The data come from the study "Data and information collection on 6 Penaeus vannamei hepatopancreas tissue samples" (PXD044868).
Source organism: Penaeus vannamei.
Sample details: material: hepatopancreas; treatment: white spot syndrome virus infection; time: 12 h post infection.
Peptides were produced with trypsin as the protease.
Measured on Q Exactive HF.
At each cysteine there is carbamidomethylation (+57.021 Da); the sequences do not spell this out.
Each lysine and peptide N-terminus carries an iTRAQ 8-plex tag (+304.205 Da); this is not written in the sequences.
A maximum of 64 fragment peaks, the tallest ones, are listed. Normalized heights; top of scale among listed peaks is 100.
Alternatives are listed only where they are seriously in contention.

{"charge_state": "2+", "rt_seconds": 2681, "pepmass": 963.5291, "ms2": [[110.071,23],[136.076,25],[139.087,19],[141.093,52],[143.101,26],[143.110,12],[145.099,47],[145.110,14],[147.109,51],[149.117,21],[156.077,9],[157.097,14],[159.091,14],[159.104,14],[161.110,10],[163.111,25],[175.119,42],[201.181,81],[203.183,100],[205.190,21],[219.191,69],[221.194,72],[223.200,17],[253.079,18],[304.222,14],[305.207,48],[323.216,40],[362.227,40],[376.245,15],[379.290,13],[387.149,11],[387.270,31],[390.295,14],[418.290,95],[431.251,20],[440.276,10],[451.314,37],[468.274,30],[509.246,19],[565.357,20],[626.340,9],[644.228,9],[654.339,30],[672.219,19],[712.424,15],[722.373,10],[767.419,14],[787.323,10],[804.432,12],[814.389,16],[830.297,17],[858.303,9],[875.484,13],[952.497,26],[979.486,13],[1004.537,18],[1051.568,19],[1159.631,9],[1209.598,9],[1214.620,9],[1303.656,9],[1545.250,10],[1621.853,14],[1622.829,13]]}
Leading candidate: YGELGQVYFNK
Estimated confidence: confident
Chemical formula: C76[13C]14H136N20[15N]2O24 | Calculated monoisotopic mass: 1925.0508 Da | Bonds covered: 8 of 10 | Order taken from the database: G2-E3, G5-Q6
Peak identities: imm. Y = 136.076 | a1 = 440.276 | y1 = 451.314 | b1 = 468.274 | y2 = 565.357 | a3 = 626.340 | b3 = 654.339 | y3 = 712.424 | b4 = 767.419 | y4 = 875.484 | b6 = 952.497 | b7 = 1051.568 | y7 = 1159.631 | b8 = 1214.620